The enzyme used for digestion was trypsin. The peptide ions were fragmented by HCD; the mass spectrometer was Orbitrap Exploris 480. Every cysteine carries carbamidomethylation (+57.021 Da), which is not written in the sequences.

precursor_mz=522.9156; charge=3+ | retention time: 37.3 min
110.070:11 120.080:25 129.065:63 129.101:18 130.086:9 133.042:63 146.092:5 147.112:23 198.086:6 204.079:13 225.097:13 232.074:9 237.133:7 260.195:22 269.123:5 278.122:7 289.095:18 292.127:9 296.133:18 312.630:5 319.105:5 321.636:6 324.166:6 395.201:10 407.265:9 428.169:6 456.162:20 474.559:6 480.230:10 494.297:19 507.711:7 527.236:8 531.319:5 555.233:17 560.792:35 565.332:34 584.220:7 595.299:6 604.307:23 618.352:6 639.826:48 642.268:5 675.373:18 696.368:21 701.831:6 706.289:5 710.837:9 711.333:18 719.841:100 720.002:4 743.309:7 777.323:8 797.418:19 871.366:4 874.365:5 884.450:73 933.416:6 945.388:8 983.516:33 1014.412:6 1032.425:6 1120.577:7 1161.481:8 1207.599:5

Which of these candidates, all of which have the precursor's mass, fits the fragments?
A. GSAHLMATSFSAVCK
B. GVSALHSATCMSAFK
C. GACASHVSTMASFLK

GACASHVSTMASFLK, labeled C.

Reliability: 0.99
Peak annotations: 147.112 y1, 260.195 y2, 407.265 y3, 494.297 y4, 565.332 y5, 696.368 y6, 797.418 y7, 884.450 y8, 983.516 y9, 1120.577 y10, 560.792 y10^2, 1207.599 y11, 604.307 y11^2, 639.826 y12^2, 719.841 y13^2, 480.230 y13^3, 129.065 b2, 289.095 b3, 584.220 b6, 871.366 b9, 129.101 y1-H2O, 130.086 y1-NH3, 595.299 y11-H2O^2, 710.837 y13-H2O^2, 711.333 y13-NH3^2, 204.079 internal AC-CO, 225.097 internal SH, 232.074 internal AC, 237.133 internal HV, 278.122 internal ASH-H2O, 296.133 internal ASH, 319.105 internal CAS, 324.166 internal SHV, 395.201 internal ASHV, 456.162 internal CASH, 110.070 Imm-H, 120.080 Imm-F, 133.042 Imm-C(cam)